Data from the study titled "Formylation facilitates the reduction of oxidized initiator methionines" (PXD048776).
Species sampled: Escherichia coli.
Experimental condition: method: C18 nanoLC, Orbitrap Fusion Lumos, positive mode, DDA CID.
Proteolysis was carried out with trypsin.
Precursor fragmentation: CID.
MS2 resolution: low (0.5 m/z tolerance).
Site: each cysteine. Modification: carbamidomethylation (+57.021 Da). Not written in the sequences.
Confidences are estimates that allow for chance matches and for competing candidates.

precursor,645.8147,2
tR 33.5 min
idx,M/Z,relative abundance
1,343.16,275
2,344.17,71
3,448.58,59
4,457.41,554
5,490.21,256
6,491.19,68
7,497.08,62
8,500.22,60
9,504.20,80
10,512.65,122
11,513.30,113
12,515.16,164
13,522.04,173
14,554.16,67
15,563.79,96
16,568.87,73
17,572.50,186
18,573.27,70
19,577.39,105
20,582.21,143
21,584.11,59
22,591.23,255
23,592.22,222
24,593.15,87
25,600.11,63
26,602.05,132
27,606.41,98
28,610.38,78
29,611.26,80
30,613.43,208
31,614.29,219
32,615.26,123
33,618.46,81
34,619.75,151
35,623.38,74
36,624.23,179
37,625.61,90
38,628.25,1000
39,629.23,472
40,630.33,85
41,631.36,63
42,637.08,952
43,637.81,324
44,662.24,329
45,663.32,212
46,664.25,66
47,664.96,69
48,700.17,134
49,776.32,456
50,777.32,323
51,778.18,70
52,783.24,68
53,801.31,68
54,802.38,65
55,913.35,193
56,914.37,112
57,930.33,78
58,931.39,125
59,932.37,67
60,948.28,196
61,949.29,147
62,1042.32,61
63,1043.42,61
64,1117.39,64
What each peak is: 343.16 is y3 +PAR; 490.21 is y4 +F; 591.23 is y5 +T; 662.24 is y6 +A; 776.32 is y7 +N; 913.35 is y8 +H; 457.41 is y8 2+; 1042.32 is y9 +E; 515.16 is b4; 700.17 is b6 +NA; 801.31 is b7 +T; 948.28 is b8 +F; 497.08 is b4-H2O; 611.26 is b5-H2O; 783.24 is b7-H2O; 930.33 is b8-H2O; 931.39 is b8-NH3; 637.08 is precursor-H2O 2+; 491.19 is y4 isotope; 914.37 is y8 isotope; 932.37 is b8-NH3 isotope; 949.29 is b8 isotope
Sequences that fit: {"FTEHNATFPAR": "very high"}
Modified residues: none | Elemental formula: C58H83N17O17 | Theoretical neutral mass: 1289.6153 Da | Precursor mass error: -0.3 ppm | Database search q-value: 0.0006 | Protein: 2-iminobutanoate/2-iminopropanoate deaminase (ridA, P0AF93) | Organism: Escherichia coli | Termini: one end was not made by the enzyme